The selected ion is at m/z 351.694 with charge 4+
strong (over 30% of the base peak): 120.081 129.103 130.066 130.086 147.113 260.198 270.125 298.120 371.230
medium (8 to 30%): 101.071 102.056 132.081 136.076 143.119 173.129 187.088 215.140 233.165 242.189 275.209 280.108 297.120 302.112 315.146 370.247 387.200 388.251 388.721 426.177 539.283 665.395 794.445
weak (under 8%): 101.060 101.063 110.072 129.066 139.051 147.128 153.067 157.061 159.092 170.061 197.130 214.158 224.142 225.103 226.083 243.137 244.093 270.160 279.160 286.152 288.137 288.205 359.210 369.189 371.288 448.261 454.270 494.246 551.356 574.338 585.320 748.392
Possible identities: {"RETVGLYHLGMK": "confident, 99%"}
Mods: none
Chemical formula: C62H102N18O17S
Theoretical neutral mass: 1402.7391 Da
Matched intensity: 24%
Cleavages seen: 5 of 11
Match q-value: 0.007
Protein: Uncharacterized mitochondrial membrane protein FMP10 (FMP10, P40098)
Precursor neutral mass: 1402.747 Da
Order taken from the database: R1-E2, V4-Y7, L9-M11
Labelled peaks: {"102.056": "imm. E", "110.072": "imm. H", "129.103": "y1-H2O", "130.086": "y1-NH3", "136.076": "imm. Y", "147.113": "y1", "286.152": "b2", "369.189": "b3-H2O", "387.200": "b3", "448.261": "y4", "585.320": "y5"}

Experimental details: The sample material stems from Saccharomyces cerevisiae. The peptides come from proteins digested with trypsin. Fragmentation was carried out by HCD.